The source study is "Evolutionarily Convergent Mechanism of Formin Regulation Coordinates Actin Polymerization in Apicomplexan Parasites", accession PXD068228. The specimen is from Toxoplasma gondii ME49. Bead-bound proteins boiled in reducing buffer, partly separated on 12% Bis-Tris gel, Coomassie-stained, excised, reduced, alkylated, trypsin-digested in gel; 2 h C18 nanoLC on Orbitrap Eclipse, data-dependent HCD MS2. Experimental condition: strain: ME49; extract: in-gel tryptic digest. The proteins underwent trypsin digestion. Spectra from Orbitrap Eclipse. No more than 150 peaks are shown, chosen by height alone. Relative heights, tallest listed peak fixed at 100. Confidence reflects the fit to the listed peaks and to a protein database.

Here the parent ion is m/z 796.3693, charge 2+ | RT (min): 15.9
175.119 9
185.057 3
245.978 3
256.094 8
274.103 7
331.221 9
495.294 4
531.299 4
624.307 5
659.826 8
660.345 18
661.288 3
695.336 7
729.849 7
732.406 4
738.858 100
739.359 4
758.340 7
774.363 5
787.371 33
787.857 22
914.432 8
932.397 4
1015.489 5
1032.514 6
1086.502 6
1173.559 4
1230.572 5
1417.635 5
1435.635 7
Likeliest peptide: DSAAGSATGVDEAERR - 99%
Mods: none
Mass error: +0.4 ppm
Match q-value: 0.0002
Taxon: Toxoplasma gondii
Observed mass: 1590.724 Da
Residues whose order the peaks leave open: G5-A7, G9-D11, A13-E14
Marked peaks: y1 at 175.119, b2-H2O at 185.057, b3-H2O at 256.094, b3 at 274.103, y2 at 331.221, y4 at 531.299, y12^2 at 624.307, y13^2 at 659.826, y5 at 660.345, b8 at 661.288, y14^2 at 695.336, y15-H2O^2 at 729.849, y15^2 at 738.858, y15^2+i at 739.359, y6-NH3 at 758.340, prec-H2O^2 at 787.371, prec-NH3^2 at 787.857, y8-NH3 at 914.432, b11 at 932.397, y9-NH3 at 1015.489, y9 at 1032.514, y10-NH3 at 1086.502, y11-NH3 at 1173.559, y12-NH3 at 1230.572, b15 at 1417.635